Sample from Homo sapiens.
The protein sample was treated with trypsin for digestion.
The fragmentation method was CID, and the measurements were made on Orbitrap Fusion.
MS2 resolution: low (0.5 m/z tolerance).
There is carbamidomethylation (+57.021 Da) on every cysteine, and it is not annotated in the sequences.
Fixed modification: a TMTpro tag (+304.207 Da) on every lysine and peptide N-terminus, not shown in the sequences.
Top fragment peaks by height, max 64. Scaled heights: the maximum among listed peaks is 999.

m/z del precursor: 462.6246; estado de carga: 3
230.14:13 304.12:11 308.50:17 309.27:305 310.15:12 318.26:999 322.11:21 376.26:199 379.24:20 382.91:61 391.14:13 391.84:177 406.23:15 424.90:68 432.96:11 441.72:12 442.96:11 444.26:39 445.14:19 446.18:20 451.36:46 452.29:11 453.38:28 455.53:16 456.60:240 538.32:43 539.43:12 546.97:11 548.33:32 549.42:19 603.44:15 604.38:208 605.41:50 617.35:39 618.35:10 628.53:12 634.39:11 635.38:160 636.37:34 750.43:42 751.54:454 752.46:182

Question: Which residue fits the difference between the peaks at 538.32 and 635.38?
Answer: The gap comes to 97.06. The residue that fits is proline (P), residue mass 97.05.

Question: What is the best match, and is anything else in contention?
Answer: VTVFPSK
Chance of being right: 98%

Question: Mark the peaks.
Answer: 318.26 y3++ | 376.26 a1 or b4++ | 382.91 y4-H2O++ | 391.84 y4++ | 424.90 b5++ | 451.36 y1 | 452.29 y1 isotope | 456.60 precursor-H2O+++ | 538.32 y2 | 539.43 y2 isotope | 604.38 b3 | 605.41 b3 isotope | 617.35 y3-H2O | 618.35 y3-H2O isotope | 635.38 y3 | 636.37 y3 isotope | 751.54 b4 | 752.46 b4 isotope

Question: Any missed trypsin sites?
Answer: It has none.

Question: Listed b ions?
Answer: b3, b4 and b5.